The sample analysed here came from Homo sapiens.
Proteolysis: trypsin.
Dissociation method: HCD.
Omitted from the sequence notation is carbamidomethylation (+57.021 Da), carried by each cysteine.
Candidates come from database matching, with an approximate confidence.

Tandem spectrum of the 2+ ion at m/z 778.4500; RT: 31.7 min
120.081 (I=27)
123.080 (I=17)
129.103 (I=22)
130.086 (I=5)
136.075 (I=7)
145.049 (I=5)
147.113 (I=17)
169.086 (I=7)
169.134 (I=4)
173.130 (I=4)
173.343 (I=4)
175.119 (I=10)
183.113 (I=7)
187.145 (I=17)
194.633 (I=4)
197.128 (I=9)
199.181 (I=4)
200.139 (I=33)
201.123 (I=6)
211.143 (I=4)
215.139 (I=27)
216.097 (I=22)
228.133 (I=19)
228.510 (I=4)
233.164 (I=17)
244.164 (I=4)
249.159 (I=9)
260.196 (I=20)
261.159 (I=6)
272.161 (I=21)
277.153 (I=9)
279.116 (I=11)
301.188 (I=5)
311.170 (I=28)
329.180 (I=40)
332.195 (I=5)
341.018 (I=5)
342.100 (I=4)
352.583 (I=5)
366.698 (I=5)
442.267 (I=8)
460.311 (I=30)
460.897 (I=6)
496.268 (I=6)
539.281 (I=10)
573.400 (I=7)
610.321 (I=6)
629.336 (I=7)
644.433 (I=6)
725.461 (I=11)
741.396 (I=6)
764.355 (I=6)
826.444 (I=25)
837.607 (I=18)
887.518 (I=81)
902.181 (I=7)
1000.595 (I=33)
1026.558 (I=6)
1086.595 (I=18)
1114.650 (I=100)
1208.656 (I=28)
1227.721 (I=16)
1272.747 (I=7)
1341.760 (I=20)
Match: ITNININ(+0.98)QALSILK [uncertain] or ITNININQ(+0.98)ALSILK [uncertain]
Source protein: Kinetochore-associated protein 1 (KNTC1, P50748)
Species: Homo sapiens
Peak annotations under the best match:
120.081 (I=27) [unknown]
123.080 (I=17) [unknown]
129.103 (I=22) [y1-18]
130.086 (I=5) [y1-17]
136.075 (I=7) [unknown]
145.049 (I=5) [unknown]
147.113 (I=17) [y1]
169.086 (I=7) [unknown]
169.134 (I=4) [unknown]
173.130 (I=4) [int LS-28]
173.343 (I=4) [unknown]
175.119 (I=10) [unknown]
183.113 (I=7) [int LS-18]
187.145 (I=17) [a2]
194.633 (I=4) [unknown]
197.128 (I=9) [b2-18]
199.181 (I=4) [unknown]
200.139 (I=33) [int NI-28]
201.123 (I=6) [int LS]
211.143 (I=4) [unknown]
215.139 (I=27) [b2]
216.097 (I=22) [int TN]
228.133 (I=19) [int NI]
228.510 (I=4) [unknown]
233.164 (I=17) [unknown]
244.164 (I=4) [unknown]
249.159 (I=9) [unknown]
260.196 (I=20) [y2]
261.159 (I=6) [unknown]
272.161 (I=21) [int ALS]
277.153 (I=9) [unknown]
279.116 (I=11) [unknown]
301.188 (I=5) [a3]
311.170 (I=28) [b3-18]
329.180 (I=40) [b3]
332.195 (I=5) [unknown]
341.018 (I=5) [unknown]
342.100 (I=4) [unknown]
352.583 (I=5) [unknown]
366.698 (I=5) [unknown]
442.267 (I=8) [b4]
460.311 (I=30) [y4]
460.897 (I=6) [unknown]
496.268 (I=6) [unknown]
539.281 (I=10) [b5-17]
573.400 (I=7) [y5]
610.321 (I=6) [unknown]
629.336 (I=7) [unknown]
644.433 (I=6) [y6]
725.461 (I=11) [unknown]
741.396 (I=6) [unknown]
764.355 (I=6) [unknown]
826.444 (I=25) [unknown]
837.607 (I=18) [unknown]
887.518 (I=81) [y8]
902.181 (I=7) [unknown]
1000.595 (I=33) [y9]
1026.558 (I=6) [unknown]
1086.595 (I=18) [unknown]
1114.650 (I=100) [y10]
1208.656 (I=28) [unknown]
1227.721 (I=16) [y11]
1272.747 (I=7) [unknown]
1341.760 (I=20) [y12]